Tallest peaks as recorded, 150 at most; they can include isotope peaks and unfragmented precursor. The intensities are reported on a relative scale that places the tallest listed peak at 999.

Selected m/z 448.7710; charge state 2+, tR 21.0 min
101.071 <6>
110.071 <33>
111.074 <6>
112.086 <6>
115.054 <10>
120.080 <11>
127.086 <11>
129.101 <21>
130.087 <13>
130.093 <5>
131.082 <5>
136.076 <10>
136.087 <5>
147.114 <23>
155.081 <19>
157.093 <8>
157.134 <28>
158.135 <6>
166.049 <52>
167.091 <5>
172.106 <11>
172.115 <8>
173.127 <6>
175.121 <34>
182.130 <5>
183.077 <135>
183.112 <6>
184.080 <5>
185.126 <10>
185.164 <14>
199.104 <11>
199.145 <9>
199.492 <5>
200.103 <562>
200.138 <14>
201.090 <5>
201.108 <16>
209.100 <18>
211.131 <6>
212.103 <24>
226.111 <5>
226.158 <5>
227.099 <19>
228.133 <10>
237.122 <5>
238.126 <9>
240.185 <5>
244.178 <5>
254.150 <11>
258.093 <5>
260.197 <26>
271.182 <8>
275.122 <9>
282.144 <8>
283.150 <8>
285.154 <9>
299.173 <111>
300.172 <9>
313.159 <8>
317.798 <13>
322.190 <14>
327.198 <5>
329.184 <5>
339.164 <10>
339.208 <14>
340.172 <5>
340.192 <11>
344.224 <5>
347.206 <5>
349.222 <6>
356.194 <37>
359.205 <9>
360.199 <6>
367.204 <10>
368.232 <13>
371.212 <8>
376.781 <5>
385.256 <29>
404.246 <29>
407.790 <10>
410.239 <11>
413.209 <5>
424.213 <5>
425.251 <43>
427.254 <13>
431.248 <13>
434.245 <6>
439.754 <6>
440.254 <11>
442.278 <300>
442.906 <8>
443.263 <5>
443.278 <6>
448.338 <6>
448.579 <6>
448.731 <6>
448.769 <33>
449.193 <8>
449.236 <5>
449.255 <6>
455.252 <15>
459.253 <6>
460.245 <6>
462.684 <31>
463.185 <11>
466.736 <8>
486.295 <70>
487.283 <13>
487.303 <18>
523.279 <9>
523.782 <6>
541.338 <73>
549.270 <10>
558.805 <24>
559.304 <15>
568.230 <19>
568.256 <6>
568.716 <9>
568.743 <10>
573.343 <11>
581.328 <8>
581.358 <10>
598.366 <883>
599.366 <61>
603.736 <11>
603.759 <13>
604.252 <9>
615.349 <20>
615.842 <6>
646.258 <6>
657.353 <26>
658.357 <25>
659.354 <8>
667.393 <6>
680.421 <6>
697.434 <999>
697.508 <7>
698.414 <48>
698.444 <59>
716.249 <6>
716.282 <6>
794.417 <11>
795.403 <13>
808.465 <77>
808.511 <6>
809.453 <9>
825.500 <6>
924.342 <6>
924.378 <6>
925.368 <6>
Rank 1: AQVGVGPIR
Probability: 0.99
Also possible: nothing close
Modified residues: none
Calculated mass: 895.5240 Da
Error: +3.9 ppm
Cleavages seen: 7 of 8
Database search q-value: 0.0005
Species: Cannabis sativa
Observed mass: 895.527 Da
Order not fixed by the main ion series: P7-I8
Ions assigned:
101.071: imm(Q)
112.086: imm(R-17)
127.086: GP-28 internal
155.081: GP internal
172.106: a2
175.121: y1
183.077: b2-17
184.080: b2-17 iso1
200.103: b2
201.108: b2 iso1
228.133: QV internal
254.150: VGP internal
282.144: b3-17
299.173: b3
339.164: b4-17
349.222: y7^2
356.194: b4
368.232: y3-17
385.256: y3
425.251: y4-17
440.254: prec-17^2
442.278: y4
443.278: y4 iso1
448.769: prec^2
598.366: y6
599.366: y6 iso1
697.434: y7
808.465: y8-17
825.500: y8

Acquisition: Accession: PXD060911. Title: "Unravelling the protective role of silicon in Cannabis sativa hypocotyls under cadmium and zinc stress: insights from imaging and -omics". Source species: Cannabis sativa. Sample details: material: hypocotyl; treatment: cadmium + silicon. Protease: trypsin. Mass spectrometer TripleTOF 6600, fragmentation CID.